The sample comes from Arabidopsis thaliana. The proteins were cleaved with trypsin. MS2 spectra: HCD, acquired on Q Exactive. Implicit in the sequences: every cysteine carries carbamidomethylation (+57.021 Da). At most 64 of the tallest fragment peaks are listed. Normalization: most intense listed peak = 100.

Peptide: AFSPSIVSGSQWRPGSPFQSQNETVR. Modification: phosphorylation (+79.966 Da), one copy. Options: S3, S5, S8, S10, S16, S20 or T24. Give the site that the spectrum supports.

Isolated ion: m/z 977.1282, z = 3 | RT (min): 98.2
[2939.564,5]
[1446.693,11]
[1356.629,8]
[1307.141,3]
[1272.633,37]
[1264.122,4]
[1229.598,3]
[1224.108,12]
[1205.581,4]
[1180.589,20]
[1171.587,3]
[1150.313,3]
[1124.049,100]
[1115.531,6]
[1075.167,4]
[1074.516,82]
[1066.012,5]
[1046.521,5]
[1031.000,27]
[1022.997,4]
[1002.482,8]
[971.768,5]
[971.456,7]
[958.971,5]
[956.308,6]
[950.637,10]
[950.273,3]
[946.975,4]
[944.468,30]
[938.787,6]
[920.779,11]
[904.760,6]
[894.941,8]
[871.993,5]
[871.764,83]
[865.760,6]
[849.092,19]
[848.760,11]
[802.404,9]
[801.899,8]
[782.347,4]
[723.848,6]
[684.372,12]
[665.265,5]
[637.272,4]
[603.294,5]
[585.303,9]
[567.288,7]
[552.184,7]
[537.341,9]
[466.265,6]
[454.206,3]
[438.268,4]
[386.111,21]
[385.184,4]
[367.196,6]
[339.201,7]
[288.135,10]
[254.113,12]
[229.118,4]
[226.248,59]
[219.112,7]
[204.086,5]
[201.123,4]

The modification resides on S3; written in full, AFS(+79.97)PSIVSGSQWRPGSPFQSQNETVR. It is S3, and not S5, that fits b3 at 386.111, y22^2+ at 1224.108 and y23^2+ at 1272.633. S3 fits y19^2+ at 1074.516, y20^2+ at 1124.049 and y23^2+ at 1272.633; the alternative, S8, fails to. A fit to y19^2+ at 1074.516, y20^2+ at 1124.049 and y23^2+ at 1272.633 is obtained with S3 and not with S10.

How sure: high, 99%
Fragment annotation: y10 = 1205.58; y10^2+ = 603.29; y13 = 1446.69; y13^2+ = 723.85; y14^2+ = 801.90; y15^2+ = 894.94; y16^2+ = 958.97; y17^2+ = 1002.48; y18^2+ = 1031.00; y19^2+ = 1074.52; y20^2+ = 1124.05; y21^2+ = 1180.59; y22^2+ = 1224.11; y23^2+ = 1272.63; y23^3+ = 848.76; b2 = 219.11; b3 = 386.11; b7 = 782.35; y19-NH3^2+ = 1066.01; y20-NH3^2+ = 1115.53; y21-H2O^2+ = 1171.59; y23-NH3^2+ = 1264.12; y24-H3PO4^2+ = 1307.14; b3-H3PO4 = 288.14; b4-H3PO4 = 385.18; b5-H2O = 552.18; b6-H3PO4 = 585.30; b6-H2O = 665.27; b7-H3PO4 = 684.37; b12-H3PO4 = 1229.60; precursor-H3PO4^3+ = 944.47; precursor-NH3^3+ = 971.46; int(SI) = 201.12; y14^2+ isotope = 802.40; y23^3+ isotope = 849.09